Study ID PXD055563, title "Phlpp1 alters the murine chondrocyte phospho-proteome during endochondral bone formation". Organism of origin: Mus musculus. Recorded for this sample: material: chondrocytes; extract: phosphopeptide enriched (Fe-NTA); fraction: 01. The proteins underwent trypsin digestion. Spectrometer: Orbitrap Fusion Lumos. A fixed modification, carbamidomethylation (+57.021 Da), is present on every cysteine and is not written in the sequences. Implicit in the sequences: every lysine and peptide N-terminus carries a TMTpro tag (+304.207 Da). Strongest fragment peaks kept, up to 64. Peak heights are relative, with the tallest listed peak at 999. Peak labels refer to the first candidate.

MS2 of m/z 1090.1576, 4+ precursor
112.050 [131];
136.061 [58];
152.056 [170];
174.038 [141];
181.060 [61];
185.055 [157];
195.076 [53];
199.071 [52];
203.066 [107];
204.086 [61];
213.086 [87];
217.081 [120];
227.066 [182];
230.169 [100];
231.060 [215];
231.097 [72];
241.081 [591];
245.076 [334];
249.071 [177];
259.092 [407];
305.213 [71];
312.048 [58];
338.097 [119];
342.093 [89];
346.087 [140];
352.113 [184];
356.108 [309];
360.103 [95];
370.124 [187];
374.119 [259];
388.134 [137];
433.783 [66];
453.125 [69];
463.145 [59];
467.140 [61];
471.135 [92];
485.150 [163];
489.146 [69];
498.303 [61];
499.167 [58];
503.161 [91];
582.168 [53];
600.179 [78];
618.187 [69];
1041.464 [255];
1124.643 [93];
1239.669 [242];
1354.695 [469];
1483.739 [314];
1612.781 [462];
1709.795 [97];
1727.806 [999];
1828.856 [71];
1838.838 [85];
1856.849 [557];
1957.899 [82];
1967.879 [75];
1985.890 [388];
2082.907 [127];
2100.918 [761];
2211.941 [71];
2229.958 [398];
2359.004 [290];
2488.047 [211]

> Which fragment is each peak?
int(ED-CO)	217.08
int(ED-H2O)	227.07
y2-H2O	231.06
int(EE-CO)	231.10
int(EE-H2O)	241.08
int(ED)	245.08
y2	249.07
int(EE)	259.09
intact tag	305.21
int(EDD-H2O)	342.09
y3-H2O	346.09
int(EED-H2O)	356.11
int(EDD)	360.10
int(EEE-H2O)	370.12
int(EED)	374.12
int(EEE)	388.13
b2++	433.78
int(EEDD)	489.15
b3++	498.30
int(EEED)	503.16
b4	1124.64
b5	1239.67
b6	1354.70
b7	1483.74
b8	1612.78
b9-H2O	1709.80
b9	1727.81
a10	1828.86
b10-H2O	1838.84
b10	1856.85
a11	1957.90
b11-H2O	1967.88
b11	1985.89
b12-H2O	2082.91
b12	2100.92
b13-H2O	2211.94
b13	2229.96
b14	2359.00
b15	2488.05

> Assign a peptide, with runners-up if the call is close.
KEEEDDEEDEEDEEEEEEEEDEDEEEDDDD, probability 0.99

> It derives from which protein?
High mobility group protein B1 (Hmgb1, P63158), residues 185 to 214.

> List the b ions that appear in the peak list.
b2, b3, b4, b5, b6, b7, b8, b9, b10, b11, b12, b13, b14 and b15.

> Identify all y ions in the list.
y2.